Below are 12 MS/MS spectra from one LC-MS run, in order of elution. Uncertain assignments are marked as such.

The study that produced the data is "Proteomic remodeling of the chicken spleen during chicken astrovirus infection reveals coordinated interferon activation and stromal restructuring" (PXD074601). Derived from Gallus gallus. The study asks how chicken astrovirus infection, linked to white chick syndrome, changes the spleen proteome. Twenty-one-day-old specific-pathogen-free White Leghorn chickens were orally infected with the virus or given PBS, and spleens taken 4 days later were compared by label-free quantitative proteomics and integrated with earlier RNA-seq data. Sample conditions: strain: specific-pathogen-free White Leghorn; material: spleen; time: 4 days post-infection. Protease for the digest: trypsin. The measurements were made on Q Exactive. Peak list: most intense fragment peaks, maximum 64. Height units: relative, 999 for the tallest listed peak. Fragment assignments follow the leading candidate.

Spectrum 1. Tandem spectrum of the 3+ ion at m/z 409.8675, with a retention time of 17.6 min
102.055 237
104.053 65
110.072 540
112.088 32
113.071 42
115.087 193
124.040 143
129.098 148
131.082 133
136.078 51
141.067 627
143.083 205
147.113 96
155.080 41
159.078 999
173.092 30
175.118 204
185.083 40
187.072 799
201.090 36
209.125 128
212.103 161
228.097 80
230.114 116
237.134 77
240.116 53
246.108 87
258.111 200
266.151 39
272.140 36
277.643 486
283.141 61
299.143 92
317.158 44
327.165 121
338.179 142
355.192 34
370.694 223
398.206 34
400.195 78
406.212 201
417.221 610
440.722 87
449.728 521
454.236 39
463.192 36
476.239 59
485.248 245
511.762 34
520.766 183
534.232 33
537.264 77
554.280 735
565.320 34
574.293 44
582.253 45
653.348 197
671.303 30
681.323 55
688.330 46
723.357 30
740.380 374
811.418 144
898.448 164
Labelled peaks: none
Proposed peptide: no confident match

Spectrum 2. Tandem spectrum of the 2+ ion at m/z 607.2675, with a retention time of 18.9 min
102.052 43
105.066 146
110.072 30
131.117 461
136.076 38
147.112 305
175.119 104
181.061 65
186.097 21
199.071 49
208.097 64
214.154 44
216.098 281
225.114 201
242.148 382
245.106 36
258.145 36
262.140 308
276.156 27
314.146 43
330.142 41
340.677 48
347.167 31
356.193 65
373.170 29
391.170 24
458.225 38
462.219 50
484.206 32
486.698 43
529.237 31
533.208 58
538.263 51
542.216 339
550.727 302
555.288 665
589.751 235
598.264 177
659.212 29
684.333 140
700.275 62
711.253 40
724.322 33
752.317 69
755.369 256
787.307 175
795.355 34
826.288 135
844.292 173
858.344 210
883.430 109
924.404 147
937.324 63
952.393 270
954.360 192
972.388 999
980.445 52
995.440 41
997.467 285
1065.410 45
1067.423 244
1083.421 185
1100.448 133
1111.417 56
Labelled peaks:
  147.112 y1
  262.140 y2
  462.219 y4
  700.275 y6
  787.307 y7
  858.344 y8
  972.388 y9
  486.698 y9^2+
  1100.448 y10
  550.727 y10^2+
  242.148 b2
  356.193 b3
  752.317 b7
  952.393 b9
  1067.423 b10
  373.170 y3-H2O
  1083.421 y10-NH3
  542.216 y10-NH3^2+
  214.154 a2
  724.322 a7
  924.404 a9
  598.264 precursor-H2O^2+
  314.146 int QNA
Proposed peptide: LQNASSEAEDK with a sodium ion in place of a proton (+21.982 Da) (unlocalised)
Confidence: probable
Species: Gallus gallus

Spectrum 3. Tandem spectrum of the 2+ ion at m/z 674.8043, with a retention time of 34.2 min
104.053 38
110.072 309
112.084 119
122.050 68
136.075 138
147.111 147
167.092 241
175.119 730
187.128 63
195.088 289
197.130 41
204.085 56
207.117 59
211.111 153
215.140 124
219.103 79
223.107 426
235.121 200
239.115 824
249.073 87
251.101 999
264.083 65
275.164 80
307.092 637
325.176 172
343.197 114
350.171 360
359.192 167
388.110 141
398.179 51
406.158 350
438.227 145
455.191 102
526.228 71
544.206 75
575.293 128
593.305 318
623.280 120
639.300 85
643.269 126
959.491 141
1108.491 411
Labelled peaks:
  147.111 y1
  438.227 y3
  575.293 y4
  959.491 y8
  1108.491 y9
  623.280 y10^2+
  239.115 b2
  388.110 b3
  455.191 b8^2+
  398.179 int PHY
  110.072 immonium H
  136.075 immonium Y
Proposed peptide: THC(+45.99)SSLPHYQK at M+2
Confidence: confident
Backbone bonds with an ion: 6 of 10

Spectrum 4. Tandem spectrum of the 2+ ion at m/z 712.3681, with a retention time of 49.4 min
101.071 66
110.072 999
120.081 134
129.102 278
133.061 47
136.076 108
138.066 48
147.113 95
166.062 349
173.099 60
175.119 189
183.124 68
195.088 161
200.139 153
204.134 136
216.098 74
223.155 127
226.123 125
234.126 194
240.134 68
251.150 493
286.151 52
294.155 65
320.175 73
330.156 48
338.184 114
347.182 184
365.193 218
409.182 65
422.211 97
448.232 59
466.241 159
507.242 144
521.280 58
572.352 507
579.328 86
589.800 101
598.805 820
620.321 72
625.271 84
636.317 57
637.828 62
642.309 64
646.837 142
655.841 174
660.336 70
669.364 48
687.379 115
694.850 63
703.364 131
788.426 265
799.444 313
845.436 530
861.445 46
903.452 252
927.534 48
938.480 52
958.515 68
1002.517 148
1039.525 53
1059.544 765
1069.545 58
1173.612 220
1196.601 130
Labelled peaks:
  175.119 y1
  572.352 y5
  687.379 y6
  788.426 y7
  903.452 y8
  1002.517 y9
  1059.544 y10
  1196.601 y11
  598.805 y11^2+
  365.193 b3
  422.211 b4
  521.280 b5
  286.151 y2-NH3
  589.800 y11-H2O^2+
  646.837 y12-NH3^2+
  347.182 b3-H2O
  200.139 a2
  703.364 precursor-H2O^2+
  195.088 int HG
  223.155 int LH-CO
  251.150 int LH
  294.155 int HGV
  409.182 int HGVD
  101.071 immonium Q
  110.072 immonium H
Proposed peptide: NLHGVDTN(+0.98)GLVQR
Confidence: confident
Precursor error: +0.1 ppm; Backbone bonds with an ion: 8 of 12; Species: Gallus gallus

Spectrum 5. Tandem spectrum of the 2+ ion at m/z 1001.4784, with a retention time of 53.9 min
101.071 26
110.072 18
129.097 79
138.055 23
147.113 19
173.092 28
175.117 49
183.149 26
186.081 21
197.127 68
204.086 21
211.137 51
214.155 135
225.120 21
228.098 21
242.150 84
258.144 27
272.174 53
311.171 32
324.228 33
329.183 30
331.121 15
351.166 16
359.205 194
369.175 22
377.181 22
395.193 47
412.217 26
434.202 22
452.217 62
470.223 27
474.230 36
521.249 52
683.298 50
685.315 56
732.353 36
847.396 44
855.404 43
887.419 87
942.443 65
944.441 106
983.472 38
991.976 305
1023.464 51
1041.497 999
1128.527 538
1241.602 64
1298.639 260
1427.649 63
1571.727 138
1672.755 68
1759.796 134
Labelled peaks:
  175.117 y1
  272.174 y2
  359.205 y3
  474.230 y4
  887.419 y8
  944.441 y9
  1041.497 y10
  521.249 y10^2+
  1128.527 y11
  1241.602 y12
  1298.639 y13
  1427.649 y14
  1571.727 y16
  1672.755 y17
  1759.796 y18
  242.150 b2
  329.183 b3
  225.120 b2-NH3
  311.171 b3-H2O
  412.217 b4-H2O
  470.223 b5-NH3
  685.315 b7-H2O
  855.404 b9-H2O
  942.443 b10-H2O
  101.071 a1
  214.155 a2
  991.976 precursor-H2O^2+
  258.144 int GLS
Proposed peptide: QLSTGSEGLSPGPTSQDSPR at M+1
Confidence: confident
Backbone bonds with an ion: 14 of 19

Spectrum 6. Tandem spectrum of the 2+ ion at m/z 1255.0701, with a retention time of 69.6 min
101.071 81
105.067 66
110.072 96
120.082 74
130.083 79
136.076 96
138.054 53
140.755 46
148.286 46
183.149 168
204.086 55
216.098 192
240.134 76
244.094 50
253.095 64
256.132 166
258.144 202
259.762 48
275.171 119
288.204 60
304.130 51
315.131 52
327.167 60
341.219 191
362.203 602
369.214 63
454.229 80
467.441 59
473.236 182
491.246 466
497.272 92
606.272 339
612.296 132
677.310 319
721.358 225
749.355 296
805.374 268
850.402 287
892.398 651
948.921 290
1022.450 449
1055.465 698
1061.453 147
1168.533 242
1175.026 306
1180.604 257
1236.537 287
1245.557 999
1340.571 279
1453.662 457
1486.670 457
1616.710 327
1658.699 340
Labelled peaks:
  275.171 y2
  362.203 y3
  491.246 y4
  606.272 y5
  677.310 y6
  805.374 y7
  892.398 y8
  1055.465 y9
  1168.533 y10
  1486.670 y13
  1658.699 y15
  948.921 y17^2+
  256.132 b3
  369.214 b4
  497.272 b5
  612.296 b6
  749.355 b7
  850.402 b8
  1022.450 b10
  1340.571 b13
  1453.662 b14
  1616.710 b15
  258.144 y2-NH3
  473.236 y4-H2O
  1061.453 b11-H2O
  341.219 a4
  721.358 a7
  1245.557 precursor-H2O^2+
  216.098 int SQ
  244.094 int QD
  253.095 int DH
  315.131 int QAD
  454.229 int PIQD
  101.071 immonium Q
  110.072 immonium H
  120.082 immonium F
  136.076 immonium Y
Proposed peptide: TGPIQDHTGDGNFIYSQADESQK at M+1
Confidence: confident
Backbone bonds with an ion: 16 of 22; Species: Gallus gallus

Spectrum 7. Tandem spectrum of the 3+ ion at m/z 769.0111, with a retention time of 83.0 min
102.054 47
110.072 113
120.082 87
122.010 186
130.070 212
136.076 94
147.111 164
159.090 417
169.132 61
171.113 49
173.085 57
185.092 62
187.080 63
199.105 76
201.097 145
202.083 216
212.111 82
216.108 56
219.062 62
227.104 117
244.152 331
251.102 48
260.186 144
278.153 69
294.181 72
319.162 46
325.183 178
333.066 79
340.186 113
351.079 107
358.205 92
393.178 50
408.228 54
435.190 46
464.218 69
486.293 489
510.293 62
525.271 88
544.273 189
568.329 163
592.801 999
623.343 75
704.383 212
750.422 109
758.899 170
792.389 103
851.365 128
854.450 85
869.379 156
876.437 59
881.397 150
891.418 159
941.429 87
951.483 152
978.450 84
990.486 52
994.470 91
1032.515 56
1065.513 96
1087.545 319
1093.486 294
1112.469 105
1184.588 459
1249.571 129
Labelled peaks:
  147.111 y1
  278.153 y2
  393.178 y3
  464.218 y4
  792.389 y8
  978.450 y10
  1093.486 y11
  1249.571 y13
  869.379 b8
  435.190 b8^2+
  1112.469 b10
  851.365 b8-H2O
  102.054 immonium E
  110.072 immonium H
  159.090 immonium W
Proposed peptide: HTQEGSQTWGVN(+0.98)GESGALADMK at M+1
Confidence: probable
Backbone bonds with an ion: 10 of 21; Species: Gallus gallus

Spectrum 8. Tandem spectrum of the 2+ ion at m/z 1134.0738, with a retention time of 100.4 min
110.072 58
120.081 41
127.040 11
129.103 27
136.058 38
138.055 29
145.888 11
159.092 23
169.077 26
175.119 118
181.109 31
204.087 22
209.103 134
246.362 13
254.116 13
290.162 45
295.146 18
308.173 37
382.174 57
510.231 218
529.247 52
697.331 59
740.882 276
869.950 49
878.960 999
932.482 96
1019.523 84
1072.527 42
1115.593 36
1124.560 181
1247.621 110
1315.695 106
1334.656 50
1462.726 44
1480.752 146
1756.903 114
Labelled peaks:
  175.119 y1
  932.482 y7
  1247.621 y10
  1756.903 y15
  878.960 y15^2+
  209.103 b2
  308.173 b3
  510.231 b5
  1019.523 b10
  1334.656 b13
  869.950 y15-H2O^2+
  290.162 b3-H2O
  181.109 a2
  1124.560 precursor-H2O^2+
  110.072 immonium H
Proposed peptide: HAVSDPAILDSLDLTEEERR at M+1
Confidence: probable
Backbone bonds with an ion: 6 of 19; Species: Gallus gallus

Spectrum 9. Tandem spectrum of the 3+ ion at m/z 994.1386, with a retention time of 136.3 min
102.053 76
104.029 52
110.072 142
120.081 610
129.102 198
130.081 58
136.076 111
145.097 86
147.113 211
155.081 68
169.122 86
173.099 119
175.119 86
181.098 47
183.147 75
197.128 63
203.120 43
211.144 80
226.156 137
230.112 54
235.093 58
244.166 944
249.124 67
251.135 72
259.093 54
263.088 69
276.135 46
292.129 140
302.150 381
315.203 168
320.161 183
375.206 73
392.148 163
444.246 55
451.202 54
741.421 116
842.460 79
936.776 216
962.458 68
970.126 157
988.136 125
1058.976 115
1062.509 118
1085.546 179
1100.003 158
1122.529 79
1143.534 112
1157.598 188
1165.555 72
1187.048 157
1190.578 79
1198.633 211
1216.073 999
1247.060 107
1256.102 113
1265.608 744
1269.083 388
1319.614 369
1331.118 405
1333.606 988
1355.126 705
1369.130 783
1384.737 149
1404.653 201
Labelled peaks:
  147.113 y1
  244.166 y2
  315.203 y3
  444.246 y4
  1062.509 y18^2+
  1216.073 y21^2+
  1265.608 y22^2+
  1331.118 y23^2+
  1404.653 y24^2+
  936.776 y24^3+
  320.161 b3
  451.202 b4
  1269.083 b22^2+
  1333.606 b23^2+
  1369.130 b24^2+
  129.102 y1-H2O
  226.156 y2-H2O
  155.081 b2-H2O
  302.150 b3-H2O
  145.097 a2
  988.136 precursor-H2O^3+
  183.147 int PI-CO
  211.144 int PI
  249.124 int TF
  259.093 int EE
  120.081 immonium F
  136.076 immonium Y
Proposed peptide: ATFMVGSYGPRPEEYEFLTPIEEAPK with a sodium ion in place of a proton (+21.982 Da); the site is not settled
Confidence: possible

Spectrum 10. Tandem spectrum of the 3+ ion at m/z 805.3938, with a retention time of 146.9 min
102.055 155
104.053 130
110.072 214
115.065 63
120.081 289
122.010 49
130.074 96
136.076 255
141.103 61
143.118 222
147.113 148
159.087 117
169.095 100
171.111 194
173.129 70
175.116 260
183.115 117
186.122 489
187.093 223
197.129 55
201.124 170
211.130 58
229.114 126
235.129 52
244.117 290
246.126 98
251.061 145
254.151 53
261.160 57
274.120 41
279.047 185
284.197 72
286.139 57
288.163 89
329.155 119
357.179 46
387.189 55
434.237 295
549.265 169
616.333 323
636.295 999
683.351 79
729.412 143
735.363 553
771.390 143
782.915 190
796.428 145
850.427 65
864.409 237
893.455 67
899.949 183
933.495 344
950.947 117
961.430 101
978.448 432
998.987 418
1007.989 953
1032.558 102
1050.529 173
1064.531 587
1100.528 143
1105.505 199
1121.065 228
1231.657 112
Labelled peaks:
  147.113 y1
  183.115 y3^2+
  683.351 y6
  796.428 y7
  933.495 y8
  1032.558 y9
  1231.657 y11
  616.333 y11^2+
  950.947 y16^2+
  1100.528 y19^2+
  201.124 y2-NH3
  186.122 a2
  286.139 int VDA
  102.055 immonium E
  110.072 immonium H
  120.081 immonium F
  136.076 immonium Y
Proposed peptide: NVDALEDDYFAQVHLGNFFAK at M+1
Confidence: probable
Backbone bonds with an ion: 9 of 20; Species: Gallus gallus

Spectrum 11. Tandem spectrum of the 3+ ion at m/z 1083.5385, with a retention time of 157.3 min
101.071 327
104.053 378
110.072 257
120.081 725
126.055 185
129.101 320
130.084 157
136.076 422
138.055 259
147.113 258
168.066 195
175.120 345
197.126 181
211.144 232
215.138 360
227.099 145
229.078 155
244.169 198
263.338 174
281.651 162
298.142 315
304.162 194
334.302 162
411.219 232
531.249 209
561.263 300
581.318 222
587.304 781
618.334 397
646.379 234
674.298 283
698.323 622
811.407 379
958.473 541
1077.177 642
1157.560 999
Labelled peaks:
  175.120 y1
  304.162 y2
  561.263 y4
  698.323 y5
  811.407 y6
  958.473 y7
  1157.560 y9
  618.334 b5
  587.304 b10^2+
  101.071 immonium Q
  104.053 immonium M
  110.072 immonium H
  120.081 immonium F
  136.076 immonium Y
Proposed peptide: RGIQYLQEQGMLGSTAEDIAQFLHQEER at M+1
Confidence: probable
Backbone bonds with an ion: 9 of 27; Species: Gallus gallus

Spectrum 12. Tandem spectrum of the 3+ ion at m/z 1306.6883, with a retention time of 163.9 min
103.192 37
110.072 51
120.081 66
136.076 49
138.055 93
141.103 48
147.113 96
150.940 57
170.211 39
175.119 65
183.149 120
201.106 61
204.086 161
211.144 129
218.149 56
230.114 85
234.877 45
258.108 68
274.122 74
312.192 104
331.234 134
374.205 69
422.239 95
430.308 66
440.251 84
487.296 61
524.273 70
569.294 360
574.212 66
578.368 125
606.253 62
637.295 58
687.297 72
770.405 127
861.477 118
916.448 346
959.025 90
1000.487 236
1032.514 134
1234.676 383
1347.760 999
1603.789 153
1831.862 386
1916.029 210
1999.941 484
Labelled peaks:
  147.113 y1
  218.149 y2
  331.234 y3
  430.308 y4
  1032.514 y9
  1603.789 y14
  1831.862 y16
  916.448 y16^2+
  1999.941 y18
  1000.487 y18^2+
  578.368 b5
  861.477 b8
  1234.676 b11
  1347.760 b12
  1916.029 b17
  422.239 b8-H2O^2+
  183.149 int PL-CO
  211.144 int PL
  230.114 int TQ
  258.108 int QE
  312.192 int PIT
  374.205 int PLY
  440.251 int PITQ
  574.212 int PMTED
  687.297 int PMTEDL
  110.072 immonium H
  136.076 immonium Y
Proposed peptide: LTLLHPGEPLYIPITQEPAPMTEDLLEEQSEVLAK at M+3
Confidence: probable
Backbone bonds with an ion: 12 of 34; Species: Gallus gallus